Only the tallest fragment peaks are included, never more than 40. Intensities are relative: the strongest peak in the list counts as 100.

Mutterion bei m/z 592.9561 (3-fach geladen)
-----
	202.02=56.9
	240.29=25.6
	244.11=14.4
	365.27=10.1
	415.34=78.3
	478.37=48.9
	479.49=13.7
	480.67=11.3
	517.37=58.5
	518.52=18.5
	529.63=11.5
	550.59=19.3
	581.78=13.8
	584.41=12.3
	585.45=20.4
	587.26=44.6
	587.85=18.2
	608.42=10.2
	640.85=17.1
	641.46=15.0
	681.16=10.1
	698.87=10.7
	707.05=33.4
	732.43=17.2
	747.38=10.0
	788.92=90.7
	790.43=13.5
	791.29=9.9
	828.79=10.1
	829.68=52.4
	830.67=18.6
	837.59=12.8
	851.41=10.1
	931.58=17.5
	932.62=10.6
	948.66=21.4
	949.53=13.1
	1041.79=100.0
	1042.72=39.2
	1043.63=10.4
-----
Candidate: SNYNEKPDPSKPSWK
Probability: 99%
Modified residues: none
Calculated mass: 1775.8479 Da
Matched intensity: 52%
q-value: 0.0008
Protein: Beta-glucosidase 21 (BGLU21, Q9C525)
Residues: 351-365
Cleavage: one end was not made by the enzyme
Order taken from the database: S1-Y3, N4-E5, P7-D8, S10-K11, P12-K15
Fragment annotation:
- 365.27: b3
- 415.34: y7²⁺
- 517.37: y4
- 518.52: y4+i
- 585.45: y10²⁺
- 587.26: precursor-H2O³⁺
- 608.42: b5
- 707.05: y12²⁺
- 732.43: y6
- 829.68: y7
- 830.67: y7+i
- 948.66: b8
- 949.53: b8+i
- 1041.79: y9
- 1042.72: y9+i

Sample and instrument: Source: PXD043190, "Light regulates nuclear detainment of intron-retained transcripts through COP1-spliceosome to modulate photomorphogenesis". Species: Arabidopsis thaliana. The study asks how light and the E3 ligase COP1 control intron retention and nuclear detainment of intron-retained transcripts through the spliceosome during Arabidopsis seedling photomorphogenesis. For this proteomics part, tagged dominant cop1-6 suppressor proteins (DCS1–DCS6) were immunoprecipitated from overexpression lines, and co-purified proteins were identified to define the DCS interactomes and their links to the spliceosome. Conditions of this sample: genotype: DCS4 overexpression (Flag tag); treatment: immunoprecipitation bait DCS4 (Flag tag). Peptides were produced with trypsin as the protease. Precursors were fragmented using HCD; instrument: Orbitrap Fusion. Fragments were measured at unit resolution, so match them within 0.5 m/z.